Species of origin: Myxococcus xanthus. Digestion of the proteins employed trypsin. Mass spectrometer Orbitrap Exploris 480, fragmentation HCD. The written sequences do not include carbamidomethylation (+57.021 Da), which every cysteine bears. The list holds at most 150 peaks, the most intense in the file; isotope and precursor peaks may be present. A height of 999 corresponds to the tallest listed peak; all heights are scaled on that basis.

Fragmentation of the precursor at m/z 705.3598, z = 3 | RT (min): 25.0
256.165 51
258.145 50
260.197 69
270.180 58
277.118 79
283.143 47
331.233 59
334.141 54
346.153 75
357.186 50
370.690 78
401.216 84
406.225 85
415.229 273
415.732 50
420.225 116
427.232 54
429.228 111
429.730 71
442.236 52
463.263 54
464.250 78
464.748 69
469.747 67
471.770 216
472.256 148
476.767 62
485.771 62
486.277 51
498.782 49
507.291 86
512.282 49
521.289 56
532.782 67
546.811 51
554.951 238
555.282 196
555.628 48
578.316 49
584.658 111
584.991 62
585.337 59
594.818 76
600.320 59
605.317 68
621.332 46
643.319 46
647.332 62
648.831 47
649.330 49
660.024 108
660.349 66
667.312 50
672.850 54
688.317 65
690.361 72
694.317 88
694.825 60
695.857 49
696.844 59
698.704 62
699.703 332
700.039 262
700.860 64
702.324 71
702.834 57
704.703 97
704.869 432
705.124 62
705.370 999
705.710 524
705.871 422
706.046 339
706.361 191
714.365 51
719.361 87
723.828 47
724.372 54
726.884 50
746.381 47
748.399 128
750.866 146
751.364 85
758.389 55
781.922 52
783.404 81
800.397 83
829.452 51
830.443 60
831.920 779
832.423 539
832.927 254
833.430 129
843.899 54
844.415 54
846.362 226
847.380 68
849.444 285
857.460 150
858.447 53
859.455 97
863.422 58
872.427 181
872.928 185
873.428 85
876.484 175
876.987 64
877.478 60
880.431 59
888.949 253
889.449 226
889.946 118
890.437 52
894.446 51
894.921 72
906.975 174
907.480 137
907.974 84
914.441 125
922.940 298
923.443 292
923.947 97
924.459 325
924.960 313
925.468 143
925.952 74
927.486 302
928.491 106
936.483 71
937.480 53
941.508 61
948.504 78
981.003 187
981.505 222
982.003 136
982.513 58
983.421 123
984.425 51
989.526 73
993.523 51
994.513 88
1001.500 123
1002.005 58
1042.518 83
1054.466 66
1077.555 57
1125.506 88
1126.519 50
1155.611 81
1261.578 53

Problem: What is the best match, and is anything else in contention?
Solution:
* LGVTGSVLYVAAHPDDENTR	0.90

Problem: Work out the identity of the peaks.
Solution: 846.362: y7, 983.421: y8, 1054.466: y9, 1125.506: y10, 694.317: y12^2+, 750.866: y13^2+, 800.397: y14^2+, 843.899: y15^2+, 872.427: y16^2+, 922.940: y17^2+, 270.180: b3, 863.422: y16-H2O^2+, 914.441: y17-NH3^2+, 751.364: y13^2+ M+1, 872.928: y16^2+ M+1, 873.428: y16^2+ M+2, 923.443: y17^2+ M+1, 923.947: y17^2+ M+2, 984.425: y8 M+1, 1126.519: y10 M+1

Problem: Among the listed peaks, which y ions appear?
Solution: y7, y8, y9, y10, y12, y13, y14, y15, y16 and y17.

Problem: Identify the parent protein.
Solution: PIG-L family deacetylase (BHS09_31115, A0AAE6G5F7), residues 40 to 59; it is shared, with other genes numbering 1.

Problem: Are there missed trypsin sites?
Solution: Zero missed sites.